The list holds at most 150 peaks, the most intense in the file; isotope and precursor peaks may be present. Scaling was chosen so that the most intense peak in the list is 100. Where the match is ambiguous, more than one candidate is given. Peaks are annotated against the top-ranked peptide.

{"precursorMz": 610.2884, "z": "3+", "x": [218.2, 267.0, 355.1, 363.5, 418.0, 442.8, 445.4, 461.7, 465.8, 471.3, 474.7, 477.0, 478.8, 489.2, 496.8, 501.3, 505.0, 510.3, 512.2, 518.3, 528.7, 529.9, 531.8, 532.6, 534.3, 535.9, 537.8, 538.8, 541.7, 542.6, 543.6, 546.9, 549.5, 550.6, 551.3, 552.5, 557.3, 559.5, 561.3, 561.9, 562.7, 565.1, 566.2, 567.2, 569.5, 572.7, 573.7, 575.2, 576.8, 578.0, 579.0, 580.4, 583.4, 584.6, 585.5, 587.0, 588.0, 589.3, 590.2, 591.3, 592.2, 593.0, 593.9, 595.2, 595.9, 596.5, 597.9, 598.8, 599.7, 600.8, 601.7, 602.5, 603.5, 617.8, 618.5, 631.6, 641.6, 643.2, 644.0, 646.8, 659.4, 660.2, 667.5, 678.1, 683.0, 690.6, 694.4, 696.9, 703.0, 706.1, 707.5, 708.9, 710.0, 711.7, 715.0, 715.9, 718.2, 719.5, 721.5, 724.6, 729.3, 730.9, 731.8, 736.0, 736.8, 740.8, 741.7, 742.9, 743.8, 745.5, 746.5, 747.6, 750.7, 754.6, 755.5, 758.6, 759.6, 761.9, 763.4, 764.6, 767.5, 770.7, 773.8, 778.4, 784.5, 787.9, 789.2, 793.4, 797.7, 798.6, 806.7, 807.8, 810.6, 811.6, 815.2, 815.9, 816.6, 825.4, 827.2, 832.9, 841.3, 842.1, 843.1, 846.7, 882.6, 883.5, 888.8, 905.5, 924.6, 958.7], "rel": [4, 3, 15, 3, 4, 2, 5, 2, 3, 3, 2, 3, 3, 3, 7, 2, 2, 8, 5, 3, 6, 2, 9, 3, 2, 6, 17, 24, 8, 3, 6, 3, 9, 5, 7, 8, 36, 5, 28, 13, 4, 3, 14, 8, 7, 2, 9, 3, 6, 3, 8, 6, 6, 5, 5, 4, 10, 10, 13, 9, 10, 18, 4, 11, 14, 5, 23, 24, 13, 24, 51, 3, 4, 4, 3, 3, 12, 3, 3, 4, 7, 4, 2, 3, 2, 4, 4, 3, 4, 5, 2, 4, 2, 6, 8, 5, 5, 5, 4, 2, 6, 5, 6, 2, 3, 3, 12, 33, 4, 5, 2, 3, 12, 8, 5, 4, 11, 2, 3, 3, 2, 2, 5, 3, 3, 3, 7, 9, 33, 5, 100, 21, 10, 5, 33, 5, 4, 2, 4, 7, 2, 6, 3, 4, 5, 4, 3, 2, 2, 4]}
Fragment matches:
218.2 → y2 +AK
595.2 → y5 +VYD
810.6 → y8 +GTG
715.0 → y13^2+
750.7 → y14^2+ +A
815.2 → y15^2+ +E
589.3 → b11^2+
806.7 → b15^2+
797.7 → b15-H2O^2+ or b15-NH3^2+
811.6 → y8 isotope
Suggested sequence: SIEAHSEQHGTGVYDAK, 99%
Modified residues: none | Molecular formula: C77H117N23O29 | Calculated monoisotopic mass: 1827.8388 Da | Cleavages seen: 7 of 16 | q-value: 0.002

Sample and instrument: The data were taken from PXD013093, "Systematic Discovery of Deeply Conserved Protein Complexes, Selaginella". Species of origin: Selaginella moellendorffii. Sample details: run type: fraction series; material: green tissue; extract: native protein extract, size exclusion chromatography; fraction: SEC fraction 26. Enzymatic digestion was performed using trypsin. Instrument for these spectra: Orbitrap Fusion Lumos. Fragments were measured at unit resolution, so match them within 0.5 m/z.